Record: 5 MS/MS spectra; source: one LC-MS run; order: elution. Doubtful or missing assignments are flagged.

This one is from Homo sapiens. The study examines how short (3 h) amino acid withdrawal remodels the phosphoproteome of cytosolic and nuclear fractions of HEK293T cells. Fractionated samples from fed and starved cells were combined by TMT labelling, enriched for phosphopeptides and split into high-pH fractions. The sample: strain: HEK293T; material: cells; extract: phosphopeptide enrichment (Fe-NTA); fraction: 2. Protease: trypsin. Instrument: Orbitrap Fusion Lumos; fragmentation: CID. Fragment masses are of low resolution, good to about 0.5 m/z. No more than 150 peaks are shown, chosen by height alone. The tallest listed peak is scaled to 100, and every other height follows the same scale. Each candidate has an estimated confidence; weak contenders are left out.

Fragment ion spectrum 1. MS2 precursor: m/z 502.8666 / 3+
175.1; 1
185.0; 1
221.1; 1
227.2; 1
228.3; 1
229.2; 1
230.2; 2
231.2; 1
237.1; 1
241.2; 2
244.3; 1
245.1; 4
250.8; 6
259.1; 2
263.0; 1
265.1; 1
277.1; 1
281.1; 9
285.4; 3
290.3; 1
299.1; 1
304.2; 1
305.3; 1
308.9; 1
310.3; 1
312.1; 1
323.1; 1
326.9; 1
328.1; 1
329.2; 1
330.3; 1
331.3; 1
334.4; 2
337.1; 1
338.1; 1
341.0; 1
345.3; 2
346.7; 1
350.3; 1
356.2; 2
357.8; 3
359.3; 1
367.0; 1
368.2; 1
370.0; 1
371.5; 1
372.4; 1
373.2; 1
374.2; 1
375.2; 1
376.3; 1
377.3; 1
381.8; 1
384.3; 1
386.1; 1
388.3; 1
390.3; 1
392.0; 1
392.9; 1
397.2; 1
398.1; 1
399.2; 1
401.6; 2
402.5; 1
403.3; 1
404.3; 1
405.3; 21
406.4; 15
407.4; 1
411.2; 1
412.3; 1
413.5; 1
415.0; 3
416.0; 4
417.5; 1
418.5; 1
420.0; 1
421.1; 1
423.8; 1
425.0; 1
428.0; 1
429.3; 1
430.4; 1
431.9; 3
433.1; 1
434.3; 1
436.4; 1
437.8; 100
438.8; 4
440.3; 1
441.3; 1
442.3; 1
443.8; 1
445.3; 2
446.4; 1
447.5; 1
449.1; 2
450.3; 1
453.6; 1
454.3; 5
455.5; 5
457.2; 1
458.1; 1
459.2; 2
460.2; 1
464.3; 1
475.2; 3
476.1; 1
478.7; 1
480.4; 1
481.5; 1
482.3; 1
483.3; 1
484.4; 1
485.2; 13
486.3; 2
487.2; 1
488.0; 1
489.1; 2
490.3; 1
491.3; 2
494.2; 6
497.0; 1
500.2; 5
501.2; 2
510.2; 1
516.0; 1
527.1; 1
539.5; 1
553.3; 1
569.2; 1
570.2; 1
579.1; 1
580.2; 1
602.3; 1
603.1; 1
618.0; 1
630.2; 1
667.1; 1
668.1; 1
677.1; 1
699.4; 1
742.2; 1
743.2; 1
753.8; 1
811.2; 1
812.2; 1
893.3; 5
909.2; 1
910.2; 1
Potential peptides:
1. (tmt)-S(ph)LS(ph)YS(ph)PVER: 55%
Peak assignments:
y4+	500.2
y4++	250.8
y6++ +YS(ph)	416.0
y5-H3PO4++	285.4
b5-H3PO4++	455.5
y4+ iso1	501.2

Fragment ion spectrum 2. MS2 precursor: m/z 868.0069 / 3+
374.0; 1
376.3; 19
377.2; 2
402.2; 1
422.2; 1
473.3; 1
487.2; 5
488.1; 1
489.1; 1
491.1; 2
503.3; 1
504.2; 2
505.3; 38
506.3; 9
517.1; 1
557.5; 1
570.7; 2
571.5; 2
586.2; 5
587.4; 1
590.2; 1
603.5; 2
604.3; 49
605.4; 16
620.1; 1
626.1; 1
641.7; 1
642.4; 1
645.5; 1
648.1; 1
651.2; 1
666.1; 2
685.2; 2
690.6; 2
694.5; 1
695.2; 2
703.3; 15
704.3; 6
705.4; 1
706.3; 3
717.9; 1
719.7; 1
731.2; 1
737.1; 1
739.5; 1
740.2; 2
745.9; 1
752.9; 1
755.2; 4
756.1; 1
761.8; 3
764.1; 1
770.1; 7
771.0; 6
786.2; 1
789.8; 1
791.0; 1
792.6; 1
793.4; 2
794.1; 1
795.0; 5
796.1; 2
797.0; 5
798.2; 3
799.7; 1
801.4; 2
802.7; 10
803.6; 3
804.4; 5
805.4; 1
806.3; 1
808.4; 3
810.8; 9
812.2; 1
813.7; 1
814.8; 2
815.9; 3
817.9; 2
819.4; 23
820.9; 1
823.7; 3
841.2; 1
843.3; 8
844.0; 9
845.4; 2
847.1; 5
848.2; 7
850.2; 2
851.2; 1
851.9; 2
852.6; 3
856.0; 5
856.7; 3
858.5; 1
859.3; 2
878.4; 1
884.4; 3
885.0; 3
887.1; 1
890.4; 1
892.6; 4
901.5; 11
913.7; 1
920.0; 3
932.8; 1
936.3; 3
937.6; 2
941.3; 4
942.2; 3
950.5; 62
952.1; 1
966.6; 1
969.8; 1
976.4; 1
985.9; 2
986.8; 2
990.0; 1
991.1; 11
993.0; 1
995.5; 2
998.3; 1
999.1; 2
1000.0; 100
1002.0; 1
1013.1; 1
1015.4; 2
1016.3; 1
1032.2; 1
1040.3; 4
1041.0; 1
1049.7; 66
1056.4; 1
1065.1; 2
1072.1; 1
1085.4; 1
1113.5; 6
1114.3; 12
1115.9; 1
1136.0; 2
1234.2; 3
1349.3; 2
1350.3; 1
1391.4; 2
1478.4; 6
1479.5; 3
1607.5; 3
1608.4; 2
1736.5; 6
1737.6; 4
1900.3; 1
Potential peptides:
1. (tmt)-TADS(ph)S(ph)S(ph)SEDEEEYVVEK(tmt): 45%
2. (tmt)-TADS(ph)S(ph)SS(ph)EDEEEYVVEK(tmt): 20%
3. (tmt)-T(ph)ADSS(ph)S(ph)SEDEEEYVVEK(tmt): 10%
4. (tmt)-TADS(ph)SS(ph)S(ph)EDEEEYVVEK(tmt): 5%
These differ only in where the modification sits.
Peak assignments for the leading candidate:
y1+ +K(tmt)	376.3
y2+ +E	505.3
y3+ +V	604.3
y4+ +V	703.3
b8+	1234.2
b9+ +D	1349.3
b10+ +E	1478.4
b11+ +E	1607.5
b11++	804.4
b12+ +E	1736.5
b13++ +Y	950.5
b14++ +V	1000.0
b15++ +V	1049.7
b16++ +E	1114.3
b4-H3PO4+	586.2
b11-H3PO4++	755.2
b13-H3PO4++	901.5
b13-H2O++	941.3
b15-H2O++	1040.3
b16-H3PO4++	1065.1
b14-H2O++ or b14-NH3++	991.1
y1+ iso1	377.2
y2+ iso1	506.3
b4-H3PO4+ iso1	587.4
y3+ iso1	605.4
y4+ iso1	704.3
b9+ iso1	1350.3
b10+ iso1	1479.5
b11+ iso1	1608.4
b12+ iso1	1737.6

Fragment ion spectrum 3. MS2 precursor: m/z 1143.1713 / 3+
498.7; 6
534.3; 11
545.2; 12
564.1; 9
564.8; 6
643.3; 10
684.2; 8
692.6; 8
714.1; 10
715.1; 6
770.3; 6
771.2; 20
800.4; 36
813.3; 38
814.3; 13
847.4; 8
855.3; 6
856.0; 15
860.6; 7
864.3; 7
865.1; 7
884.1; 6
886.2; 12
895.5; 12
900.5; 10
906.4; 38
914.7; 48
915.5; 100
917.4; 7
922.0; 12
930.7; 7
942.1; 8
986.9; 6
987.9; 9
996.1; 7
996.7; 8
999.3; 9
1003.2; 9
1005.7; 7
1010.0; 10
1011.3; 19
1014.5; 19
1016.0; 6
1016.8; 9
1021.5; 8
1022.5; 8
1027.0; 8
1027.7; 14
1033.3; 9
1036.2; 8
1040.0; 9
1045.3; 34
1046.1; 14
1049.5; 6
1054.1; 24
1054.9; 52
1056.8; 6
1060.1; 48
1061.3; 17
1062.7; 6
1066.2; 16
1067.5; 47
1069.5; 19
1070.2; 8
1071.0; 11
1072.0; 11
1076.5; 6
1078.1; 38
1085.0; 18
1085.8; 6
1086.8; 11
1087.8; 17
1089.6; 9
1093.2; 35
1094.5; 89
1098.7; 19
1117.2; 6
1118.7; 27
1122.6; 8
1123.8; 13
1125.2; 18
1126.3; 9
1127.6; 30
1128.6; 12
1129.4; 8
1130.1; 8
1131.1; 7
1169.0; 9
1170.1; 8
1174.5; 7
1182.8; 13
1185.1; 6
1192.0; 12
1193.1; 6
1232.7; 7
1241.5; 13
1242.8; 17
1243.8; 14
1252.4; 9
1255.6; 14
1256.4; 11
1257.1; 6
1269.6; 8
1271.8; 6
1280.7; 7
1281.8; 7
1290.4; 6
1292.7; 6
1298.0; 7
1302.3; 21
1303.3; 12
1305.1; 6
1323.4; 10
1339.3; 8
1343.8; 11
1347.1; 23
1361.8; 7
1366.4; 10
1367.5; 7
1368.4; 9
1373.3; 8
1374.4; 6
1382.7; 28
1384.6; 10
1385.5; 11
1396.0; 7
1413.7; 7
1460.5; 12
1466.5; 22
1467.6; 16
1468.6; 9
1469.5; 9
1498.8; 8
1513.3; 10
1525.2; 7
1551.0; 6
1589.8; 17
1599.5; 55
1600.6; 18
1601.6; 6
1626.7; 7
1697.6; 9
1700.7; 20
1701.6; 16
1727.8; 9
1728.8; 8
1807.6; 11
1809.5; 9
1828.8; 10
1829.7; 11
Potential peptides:
1. (tmt)-VQGEAVSNIQENTQT(ph)PTVQEESEEEEVD: 70%
2. (tmt)-VQGEAVSNIQENTQTPTVQEES(ph)EEEEVD: 15%
These differ only in where the modification sits.
Source protein: Nascent polypeptide-associated complex subunit alpha (NACA, Q13765); Protein's organism: Homo sapiens
Peak assignments for the leading candidate:
y9+	1094.5
y14+	1700.7
y15+ +Q	1828.8
b4+	643.3
b6+ +AV	813.3
b7+ +S	900.5
b8+ +N	1014.5
b9+ +I	1127.6
b10+ +Q	1255.6
b11+ +E	1384.6
b12+ +N	1498.8
b13+ +T	1599.5
b13++	800.4
b14+ +Q	1727.8
b17++ +T(ph)PT	1054.1
b15-H3PO4++	906.4
b17-H2O++	1045.3
b18-H3PO4++	1054.9
b19-H3PO4++	1118.7
b6+ iso1	814.3
b9+ iso1	1128.6
b10+ iso1	1256.4
b13+ iso1	1600.6
y14+ iso1	1701.6
b14+ iso1	1728.8
y15+ iso1	1829.7

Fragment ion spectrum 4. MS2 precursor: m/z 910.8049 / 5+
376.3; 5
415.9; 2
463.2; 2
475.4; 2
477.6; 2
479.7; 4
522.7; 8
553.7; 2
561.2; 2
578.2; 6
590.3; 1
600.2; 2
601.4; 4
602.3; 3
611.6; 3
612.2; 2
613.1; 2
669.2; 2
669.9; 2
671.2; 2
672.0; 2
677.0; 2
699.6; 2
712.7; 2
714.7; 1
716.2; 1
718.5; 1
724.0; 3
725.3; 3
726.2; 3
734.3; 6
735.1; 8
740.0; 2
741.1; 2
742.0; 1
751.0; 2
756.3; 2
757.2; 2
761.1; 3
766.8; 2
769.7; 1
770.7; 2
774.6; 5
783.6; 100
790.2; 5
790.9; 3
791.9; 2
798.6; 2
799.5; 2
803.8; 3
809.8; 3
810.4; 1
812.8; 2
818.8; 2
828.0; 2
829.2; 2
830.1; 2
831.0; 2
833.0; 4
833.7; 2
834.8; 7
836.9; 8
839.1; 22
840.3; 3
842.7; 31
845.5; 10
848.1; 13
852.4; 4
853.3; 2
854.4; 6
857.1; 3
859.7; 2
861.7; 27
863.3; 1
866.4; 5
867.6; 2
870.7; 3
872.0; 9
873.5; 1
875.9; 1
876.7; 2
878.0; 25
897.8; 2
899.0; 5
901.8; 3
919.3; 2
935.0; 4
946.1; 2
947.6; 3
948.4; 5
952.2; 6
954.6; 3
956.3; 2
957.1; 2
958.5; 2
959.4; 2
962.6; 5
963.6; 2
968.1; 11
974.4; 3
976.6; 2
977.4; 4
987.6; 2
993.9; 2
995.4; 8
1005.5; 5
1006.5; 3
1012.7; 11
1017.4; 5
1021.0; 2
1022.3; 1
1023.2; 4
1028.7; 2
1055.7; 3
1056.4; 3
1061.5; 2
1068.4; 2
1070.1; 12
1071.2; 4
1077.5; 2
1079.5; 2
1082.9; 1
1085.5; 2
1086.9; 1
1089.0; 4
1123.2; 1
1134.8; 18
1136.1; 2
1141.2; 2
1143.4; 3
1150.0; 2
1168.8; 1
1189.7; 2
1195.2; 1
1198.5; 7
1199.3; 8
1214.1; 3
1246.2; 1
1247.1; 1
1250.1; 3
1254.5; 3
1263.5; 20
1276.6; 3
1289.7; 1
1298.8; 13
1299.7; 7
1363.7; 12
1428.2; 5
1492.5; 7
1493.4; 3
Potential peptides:
1. (tmt)-IK(tmt)EEPVS(ph)EEGEEDEEQEAEEEPMDTS(ph)PSGLHSK(tmt) selected as M+2: 75%
2. (tmt)-IK(tmt)EEPVS(ph)EEGEEDEEQEAEEEPMDT(ph)SPSGLHSK(tmt) selected as M+2: 10%
3. (tmt)-IK(tmt)EEPVS(ph)EEGEEDEEQ(deam)EAEEEPMDTS(ph)PSGLHSK(tmt) selected as M+1: 5%
Source protein: DNA-directed RNA polymerase III subunit RPC5 (POLR3E, Q9NVU0); Protein's organism: Homo sapiens
Peak assignments for the leading candidate:
y1+ +K(tmt)	376.3
y7+	954.6
y11++	735.1
y12++ +P	783.6
y13++ +E	848.1
y16++ +AEE	1012.7
b4+	958.5
b5+ +P	1055.7
b14++	1070.1
b15++ +E	1134.8
b17++ +QE	1263.5
b17+++	842.7
b18++ +A	1298.8
b8-H3PO4++	677.0
b12-H3PO4++	899.0
b14-H3PO4++	1021.0
b17-H3PO4++	1214.1

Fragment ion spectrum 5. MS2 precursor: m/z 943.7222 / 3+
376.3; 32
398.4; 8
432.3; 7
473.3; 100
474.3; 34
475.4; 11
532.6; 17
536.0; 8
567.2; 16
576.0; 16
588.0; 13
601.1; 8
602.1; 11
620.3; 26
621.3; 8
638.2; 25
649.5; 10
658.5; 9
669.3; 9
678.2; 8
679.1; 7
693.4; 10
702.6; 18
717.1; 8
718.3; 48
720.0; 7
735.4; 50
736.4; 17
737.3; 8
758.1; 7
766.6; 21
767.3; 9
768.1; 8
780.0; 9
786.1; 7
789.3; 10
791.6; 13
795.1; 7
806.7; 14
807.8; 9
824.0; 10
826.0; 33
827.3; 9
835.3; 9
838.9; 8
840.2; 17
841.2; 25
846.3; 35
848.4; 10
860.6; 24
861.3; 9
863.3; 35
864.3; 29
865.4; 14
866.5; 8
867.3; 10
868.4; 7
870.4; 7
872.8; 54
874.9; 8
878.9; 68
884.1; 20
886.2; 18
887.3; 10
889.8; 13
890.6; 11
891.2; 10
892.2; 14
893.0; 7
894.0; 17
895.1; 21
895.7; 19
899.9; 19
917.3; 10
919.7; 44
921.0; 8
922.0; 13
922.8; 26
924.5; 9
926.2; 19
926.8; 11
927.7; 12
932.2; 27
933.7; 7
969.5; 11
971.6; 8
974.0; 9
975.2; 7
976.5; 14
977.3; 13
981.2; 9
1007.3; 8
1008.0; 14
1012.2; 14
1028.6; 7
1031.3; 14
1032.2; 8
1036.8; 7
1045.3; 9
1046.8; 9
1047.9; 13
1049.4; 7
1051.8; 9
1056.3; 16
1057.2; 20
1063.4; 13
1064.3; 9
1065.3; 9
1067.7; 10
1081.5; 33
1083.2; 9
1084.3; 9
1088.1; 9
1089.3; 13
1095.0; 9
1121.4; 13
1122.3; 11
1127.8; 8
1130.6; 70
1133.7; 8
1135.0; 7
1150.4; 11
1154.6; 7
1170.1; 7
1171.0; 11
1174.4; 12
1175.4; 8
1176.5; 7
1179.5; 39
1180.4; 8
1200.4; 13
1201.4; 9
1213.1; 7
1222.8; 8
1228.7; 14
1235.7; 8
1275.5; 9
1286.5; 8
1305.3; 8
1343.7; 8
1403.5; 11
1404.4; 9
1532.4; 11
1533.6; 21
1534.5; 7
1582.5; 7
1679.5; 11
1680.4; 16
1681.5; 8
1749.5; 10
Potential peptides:
1. (tmt)-S(ph)VAS(ph)NQS(ph)EMEFSSLQDM(ox)PK(tmt): 90%
Monoisotopic mass: 2828.1494 Da; Bond coverage: 11 of 18; Source protein: Cell cycle and apoptosis regulator protein 2 (CCAR2, Q8N163); Protein's organism: Homo sapiens
Peak assignments:
y1+ +K(tmt)	376.3
y2+ +P	473.3
y3+ +M(ox)	620.3
y4+ +D	735.4
y5+ +Q	863.3
y5++	432.3
y6+ +L	976.5
y9++ +FSS	649.5
b3+ +(tmt)-S(ph)VA	567.2
b5+ +S(ph)N	848.4
b9+	1403.5
b10+ +E	1532.4
b11+ +F	1679.5
b11++	840.2
b15++	1047.9
b8-H3PO4+	1174.4
b12-H2O++	874.9
b17-H2O++	1170.1
y13++ or b13++	927.7
y2+ iso1	474.3
y3+ iso1	621.3
y4+ iso1	736.4
b8-H3PO4+ iso1	1175.4
b9+ iso1	1404.4